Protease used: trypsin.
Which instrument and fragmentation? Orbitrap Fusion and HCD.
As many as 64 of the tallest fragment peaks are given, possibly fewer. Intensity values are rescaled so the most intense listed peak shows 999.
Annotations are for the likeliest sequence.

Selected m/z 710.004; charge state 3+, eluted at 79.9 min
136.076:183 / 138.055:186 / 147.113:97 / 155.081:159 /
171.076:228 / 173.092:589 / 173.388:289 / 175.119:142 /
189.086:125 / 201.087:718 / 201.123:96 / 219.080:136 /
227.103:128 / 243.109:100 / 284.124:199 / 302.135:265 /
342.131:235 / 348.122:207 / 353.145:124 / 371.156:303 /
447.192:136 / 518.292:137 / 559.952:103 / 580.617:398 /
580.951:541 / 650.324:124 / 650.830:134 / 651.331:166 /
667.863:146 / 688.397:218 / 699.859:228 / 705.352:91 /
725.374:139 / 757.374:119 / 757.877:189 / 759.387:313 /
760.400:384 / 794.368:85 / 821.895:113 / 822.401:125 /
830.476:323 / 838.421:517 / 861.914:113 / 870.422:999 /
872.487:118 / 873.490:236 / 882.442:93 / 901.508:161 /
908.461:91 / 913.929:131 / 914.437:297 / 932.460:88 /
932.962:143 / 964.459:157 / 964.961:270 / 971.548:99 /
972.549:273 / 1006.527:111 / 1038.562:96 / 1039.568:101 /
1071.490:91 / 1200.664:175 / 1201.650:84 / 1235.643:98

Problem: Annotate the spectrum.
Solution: 175.119 (y1 +R) | 518.292 (y4 +LTE) | 688.397 (y6 +GI) | 830.476 (y8 +AA) | 901.508 (y9 +A) | 1038.562 (y10 +H) | 650.324 (y13^2 +GGM(ox)) | 699.859 (y14^2 +V) | 757.374 (y15^2 +D) | 821.895 (y16^2 +E) | 870.422 (y17^2 +P) | 913.929 (y18^2 +S) | 964.459 (y19^2 +T) | 201.087 (b2 +AE) | 302.135 (b3 +T) | 1235.643 (y13-CH4SO) | 667.863 (y14-CH4SO^2) | 725.374 (y15-CH4SO^2) | 838.421 (y17-CH4SO^2) | 861.914 (y17-NH3^2) | 932.460 (y19-CH4SO^2) | 284.124 (b3-H2O) | 371.156 (b4-H2O) | 173.092 (a2) | 342.131 (int(PED)) | 650.830 (y13^2 M+1) | 651.331 (y13^2 M+2) | 757.877 (y15^2 M+1) | 822.401 (y16^2 M+1) | 932.962 (y19-CH4SO^2 M+1) | 964.961 (y19^2 M+1) | 1039.568 (y10 M+1)

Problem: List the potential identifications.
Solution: AETSPEDVGGM(ox)HAAAGILTER [99%]